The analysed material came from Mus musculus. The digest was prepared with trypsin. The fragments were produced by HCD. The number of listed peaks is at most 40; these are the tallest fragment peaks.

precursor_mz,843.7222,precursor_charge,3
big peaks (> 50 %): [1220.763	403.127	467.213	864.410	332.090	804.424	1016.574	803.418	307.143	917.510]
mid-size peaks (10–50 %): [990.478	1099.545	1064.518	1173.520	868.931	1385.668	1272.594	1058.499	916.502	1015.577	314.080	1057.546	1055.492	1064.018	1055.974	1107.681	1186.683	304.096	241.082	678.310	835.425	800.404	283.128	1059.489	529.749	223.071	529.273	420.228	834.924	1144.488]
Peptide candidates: {"[Acetyl]-C[Carbamidomethyl]EAFGWHTIIVDGHSVEELC[Carbamidomethyl]K": 0.70}
Neutral mass: 2528.145 Da
Fragment annotation: {"403.127": "b(3)+", "864.410": "y(7)+", "332.090": "b(2)+", "307.143": "y(2)+", "990.478": "y(17)++", "1099.545": "y(19)++", "1064.518": "y(18)++ M+1", "1173.520": "y(10)+", "868.931": "y(15)++", "1385.668": "y(12)+", "1272.594": "y(11)+", "1058.499": "y(9)+", "314.080": "b(2)-H2O+", "1064.018": "y(18)++", "304.096": "a(2)+", "678.310": "y(5)+", "800.404": "y(14)++", "529.749": "y(9)++", "420.228": "y(3)+", "1144.488": "b(9)+"}